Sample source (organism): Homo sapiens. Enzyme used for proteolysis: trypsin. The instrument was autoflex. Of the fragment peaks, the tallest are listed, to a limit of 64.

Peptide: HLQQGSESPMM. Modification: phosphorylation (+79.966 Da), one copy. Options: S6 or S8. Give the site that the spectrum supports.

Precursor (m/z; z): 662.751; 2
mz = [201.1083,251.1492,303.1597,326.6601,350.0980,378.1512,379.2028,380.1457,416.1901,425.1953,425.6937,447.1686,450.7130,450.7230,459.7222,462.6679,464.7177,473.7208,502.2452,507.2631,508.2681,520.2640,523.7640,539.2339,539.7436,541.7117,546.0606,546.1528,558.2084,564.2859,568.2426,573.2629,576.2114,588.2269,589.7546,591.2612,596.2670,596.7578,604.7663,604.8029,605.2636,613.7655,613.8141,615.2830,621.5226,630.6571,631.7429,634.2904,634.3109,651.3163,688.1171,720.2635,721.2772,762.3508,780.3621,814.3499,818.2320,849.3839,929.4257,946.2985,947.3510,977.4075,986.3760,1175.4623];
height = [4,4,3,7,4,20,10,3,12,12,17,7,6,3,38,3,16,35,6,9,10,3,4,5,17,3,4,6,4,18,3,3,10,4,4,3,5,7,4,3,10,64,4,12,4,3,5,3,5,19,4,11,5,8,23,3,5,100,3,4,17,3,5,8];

The modification is placed on S8, which gives HLQQGSES[Phospho]PMM. The ions b6 at 651.3163 and b7 at 780.3621 fit S8 and not S6.

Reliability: very strong, 99%
Assigned peaks: 849.3839: b8-H3PO4; 613.7655: parent-H3PO4²⁺; 473.7208: b9-H3PO4²⁺; 780.3621: b7; 378.1512: y3; 651.3163: b6; 564.2859: b5; 947.3510: b8; 425.1953: b8-H3PO4²⁺; 720.2635: y7-H3PO4; 576.2114: y5-H3PO4; 379.2028: b3; 507.2631: b4; 762.3508: b7-H2O; 1175.4623: b10; 447.1686: y4-H3PO4; 818.2320: y7; 539.2339: b10-H3PO4²⁺; 251.1492: b2; 946.2985: y8; 588.2269: b10²⁺; 634.2904: b6-NH3